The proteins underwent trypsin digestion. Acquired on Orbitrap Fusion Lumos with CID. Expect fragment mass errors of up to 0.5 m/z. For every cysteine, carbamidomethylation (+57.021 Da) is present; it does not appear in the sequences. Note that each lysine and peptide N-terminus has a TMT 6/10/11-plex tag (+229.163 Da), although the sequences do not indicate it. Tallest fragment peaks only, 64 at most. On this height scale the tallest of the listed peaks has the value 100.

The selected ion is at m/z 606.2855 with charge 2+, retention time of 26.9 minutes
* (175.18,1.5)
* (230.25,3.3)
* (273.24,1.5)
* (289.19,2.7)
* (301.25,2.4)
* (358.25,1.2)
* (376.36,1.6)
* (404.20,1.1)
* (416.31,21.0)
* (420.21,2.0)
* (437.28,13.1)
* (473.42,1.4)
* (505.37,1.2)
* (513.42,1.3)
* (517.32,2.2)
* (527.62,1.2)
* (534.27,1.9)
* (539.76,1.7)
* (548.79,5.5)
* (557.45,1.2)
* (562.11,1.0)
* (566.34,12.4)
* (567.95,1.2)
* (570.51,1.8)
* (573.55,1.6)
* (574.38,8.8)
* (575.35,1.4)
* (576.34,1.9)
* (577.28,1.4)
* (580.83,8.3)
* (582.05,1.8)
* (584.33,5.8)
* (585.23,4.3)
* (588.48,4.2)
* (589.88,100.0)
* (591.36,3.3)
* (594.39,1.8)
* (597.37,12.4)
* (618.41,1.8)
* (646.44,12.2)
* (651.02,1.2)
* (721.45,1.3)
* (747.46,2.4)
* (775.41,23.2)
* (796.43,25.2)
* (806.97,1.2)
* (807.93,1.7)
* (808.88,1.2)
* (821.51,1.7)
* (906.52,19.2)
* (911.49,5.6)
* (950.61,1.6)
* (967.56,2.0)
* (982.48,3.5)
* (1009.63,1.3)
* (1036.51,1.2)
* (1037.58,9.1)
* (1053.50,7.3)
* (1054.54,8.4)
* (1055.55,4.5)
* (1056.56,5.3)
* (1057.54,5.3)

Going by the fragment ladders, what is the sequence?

Precursor (2+) at m/z 606.2855: neutral mass 1210.556 Da.

Reading from the C-terminal end, the y series starts at water plus a proton (19.018):
y ion 437.28: +418.26 = an unread stretch
y ion 566.34: +129.06 = E
y ion 796.43: +230.09 = a gap that may be D + D, or E + T, or M + V (this step gives no order)
y ion 911.49: +115.06 = D
Between the last y ion and the whole peptide (MH+): 300.07 = A with the terminal +229.16

From the N-terminus, the b series, with one proton (1.007) as its origin:
b1 301.25: +300.24 = A with the terminal +229.16
b2 416.31: +115.06 = D
b3 517.32: +101.01 = T
b4 646.44: +129.12 = E
b5 775.41: +128.97 = E
b6 906.52: +131.11 = M
b7 1037.58: +131.06 = M
The whole peptide (MH+ - H2O) lies 155.97 above the last b ion, matching R

Matched peptide: ADTEEMMR. Calculated mass: 1210.552 Da.

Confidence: almost certain
Fragment annotation: 289.19 [y2-NH3] | 301.25 [b1] | 416.31 [b2] | 437.28 [y3] | 517.32 [b3] | 566.34 [y4] | 597.37 [p-H2O++] | 646.44 [b4] | 747.46 [a5] | 775.41 [b5] | 796.43 [y6] | 906.52 [b6] | 911.49 [y7] | 1037.58 [b7]